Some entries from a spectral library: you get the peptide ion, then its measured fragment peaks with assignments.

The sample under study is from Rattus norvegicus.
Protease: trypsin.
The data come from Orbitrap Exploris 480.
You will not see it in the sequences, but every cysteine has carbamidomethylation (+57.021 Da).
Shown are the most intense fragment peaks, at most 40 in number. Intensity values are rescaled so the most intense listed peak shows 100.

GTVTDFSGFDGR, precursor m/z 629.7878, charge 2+
120.081 = 34 = imm(F)
129.102 = 35
131.081 = 16 = a2
136.076 = 19
147.113 = 9
159.076 = 24 = b2
173.128 = 26 = internal TV-CO
175.119 = 31 = y1
185.092 = 6
185.165 = 16
201.123 = 29 = internal TV
212.139 = 7
213.160 = 7
215.139 = 8
217.082 = 9 = internal TD
226.324 = 11
232.140 = 65 = y2
235.107 = 6 = internal FS
240.134 = 49 = b3-H2O
249.159 = 8
258.145 = 10 = b3
260.197 = 8
271.177 = 10
288.203 = 9
298.139 = 7
341.182 = 8 = b4-H2O
359.193 = 8 = b4
371.193 = 17
371.229 = 6
494.236 = 7 = y4
551.257 = 36 = y5
612.307 = 7
612.372 = 8
638.289 = 67 = y6
774.426 = 7
785.358 = 81 = y7
900.384 = 71 = y8
981.443 = 6
1001.432 = 100 = y9
1100.501 = 12 = y10
Probability: 0.99

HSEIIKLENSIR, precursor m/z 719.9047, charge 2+
129.102 = 38
147.113 = 14
169.097 = 22
175.119 = 28 = y1
199.071 = 13
201.123 = 11 = internal SI
225.098 = 43 = b2
226.321 = 13
232.111 = 17
258.089 = 13
260.106 = 49
261.156 = 12
262.086 = 14
290.081 = 23
298.140 = 21
354.141 = 22 = b3
467.225 = 25 = b4
479.262 = 23
484.298 = 11
509.780 = 12
526.247 = 25
550.197 = 13
580.308 = 12 = b5
592.345 = 16
618.321 = 14 = y5
631.341 = 12
651.375 = 19 = y11++
678.255 = 17
710.900 = 34 = precursor-H2O++
731.404 = 33 = y6
791.340 = 13
794.404 = 16
859.500 = 50 = y7
954.434 = 15
972.583 = 45 = y8
1051.488 = 100
1085.668 = 28 = y9
1180.531 = 22
1214.710 = 39 = y10
1301.744 = 40 = y11
Probability: 0.99

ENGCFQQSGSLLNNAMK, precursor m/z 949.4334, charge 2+
120.081 = 23 = imm(F)
129.102 = 100 = y1-H2O
133.043 = 14 = imm(C(cam))
136.076 = 23
147.113 = 19 = y1
169.097 = 24
195.088 = 16
216.134 = 19
226.082 = 15 = b2-H2O
226.328 = 42
227.175 = 14
272.172 = 14
283.103 = 24 = b3-H2O
298.213 = 12
300.131 = 21 = internal NNA
308.172 = 27
352.125 = 12
355.161 = 14
365.193 = 20
443.135 = 19 = b4-H2O
463.233 = 15 = y4
478.277 = 23
513.315 = 54
577.276 = 32 = y5
591.362 = 16
673.316 = 25
690.361 = 20 = y6
733.883 = 14
734.385 = 28
756.403 = 13
855.469 = 16
864.457 = 13
947.499 = 24 = y9
984.522 = 20
1034.530 = 49 = y10
1111.579 = 17
1162.591 = 21 = y11
1273.618 = 22 = y12-NH3
1437.711 = 16 = y13
1466.761 = 41
Probability: 0.99

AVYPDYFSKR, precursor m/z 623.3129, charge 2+
120.081 = 26 = imm(F)
129.102 = 93
136.076 = 100 = imm(Y)
143.082 = 9
143.118 = 30 = a2
147.113 = 16
159.091 = 9
171.113 = 23 = b2
173.128 = 10
175.119 = 34 = y1
185.165 = 20
199.180 = 19
213.087 = 13
216.098 = 11
226.334 = 13
233.165 = 34
261.160 = 32
311.171 = 10
328.114 = 13
332.197 = 33
456.732 = 41 = y7++
459.267 = 23
508.275 = 9
513.773 = 9
524.198 = 10
538.267 = 10 = y8++
671.347 = 51
672.350 = 52
700.377 = 30 = y5
799.444 = 17
800.446 = 22
802.404 = 20
803.408 = 36
815.405 = 22 = y6
912.454 = 70 = y7
916.492 = 30
983.566 = 13
984.567 = 28
991.507 = 13
1075.520 = 19 = y8
Probability: 0.90